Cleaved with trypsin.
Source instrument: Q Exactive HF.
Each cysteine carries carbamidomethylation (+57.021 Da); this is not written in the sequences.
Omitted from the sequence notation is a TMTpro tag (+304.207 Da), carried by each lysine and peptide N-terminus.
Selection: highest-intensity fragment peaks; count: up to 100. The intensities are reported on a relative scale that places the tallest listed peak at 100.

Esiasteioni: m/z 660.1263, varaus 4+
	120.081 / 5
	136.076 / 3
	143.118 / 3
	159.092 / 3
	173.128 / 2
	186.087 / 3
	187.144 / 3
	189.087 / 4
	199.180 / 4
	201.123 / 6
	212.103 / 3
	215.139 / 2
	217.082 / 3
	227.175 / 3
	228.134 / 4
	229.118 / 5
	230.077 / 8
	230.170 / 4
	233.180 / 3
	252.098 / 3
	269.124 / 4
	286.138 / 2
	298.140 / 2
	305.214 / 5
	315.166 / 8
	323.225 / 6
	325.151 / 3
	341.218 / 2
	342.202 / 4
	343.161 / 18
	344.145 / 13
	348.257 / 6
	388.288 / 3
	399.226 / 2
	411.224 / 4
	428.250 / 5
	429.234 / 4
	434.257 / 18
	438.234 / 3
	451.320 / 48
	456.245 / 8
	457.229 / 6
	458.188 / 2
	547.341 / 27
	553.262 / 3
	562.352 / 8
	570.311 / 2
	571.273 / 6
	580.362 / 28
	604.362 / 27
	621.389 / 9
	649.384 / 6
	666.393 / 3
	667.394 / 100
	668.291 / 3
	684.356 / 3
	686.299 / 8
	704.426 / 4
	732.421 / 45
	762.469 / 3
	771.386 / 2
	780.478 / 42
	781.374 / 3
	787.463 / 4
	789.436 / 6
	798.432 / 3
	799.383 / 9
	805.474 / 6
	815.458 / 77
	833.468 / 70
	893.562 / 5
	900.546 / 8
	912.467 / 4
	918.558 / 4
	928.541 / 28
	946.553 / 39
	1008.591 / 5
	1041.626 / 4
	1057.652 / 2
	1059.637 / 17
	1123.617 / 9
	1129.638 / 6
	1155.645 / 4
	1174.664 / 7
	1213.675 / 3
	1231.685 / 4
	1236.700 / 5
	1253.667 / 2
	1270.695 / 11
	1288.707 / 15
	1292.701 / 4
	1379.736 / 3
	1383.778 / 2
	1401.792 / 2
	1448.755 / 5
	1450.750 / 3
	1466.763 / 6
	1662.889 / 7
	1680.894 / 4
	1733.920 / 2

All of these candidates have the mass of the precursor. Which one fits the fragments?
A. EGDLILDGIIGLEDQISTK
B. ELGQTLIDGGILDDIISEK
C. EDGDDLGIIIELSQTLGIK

Answer: B

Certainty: 0.99
Peak assignments:
y1: 451.320
y2: 580.362
y3: 667.394
y4: 780.478
y5: 893.562
y6: 1008.591
y7: 1123.617
y8: 1236.700
b1: 434.257
b2: 547.341
b3: 604.362
b4: 732.421
b5: 833.468
b6: 946.553
b7: 1059.637
b8: 1174.664
b9: 1231.685
b10: 1288.707
b11: 1401.792
y2-H2O: 562.352
y3-H2O: 649.384
y4-H2O: 762.469
y9-H2O²⁺: 666.393
b5-H2O: 815.458
b6-H2O: 928.541
b7-H2O: 1041.626
b9-H2O: 1213.675
b10-H2O: 1270.695
b11-H2O: 1383.778
a4: 704.426
a5: 805.474
a6: 918.558
internal IS-CO: 173.128
internal GQ: 186.087
internal TL-CO: 187.144
internal SE-CO: 189.087
internal LI-CO: 199.180
internal IS: 201.123
internal TL: 215.139
internal SE: 217.082
internal LI: 227.175
internal GGI: 228.134
internal ID: 229.118
internal DGG: 230.077
internal IDG: 286.138
internal GGIL: 341.218
internal LID: 342.202
internal IDGG: 343.161
internal LDD: 344.145
internal LIDG: 399.226
internal DIIS: 429.234
internal ILDD: 457.229
intact tag: 305.214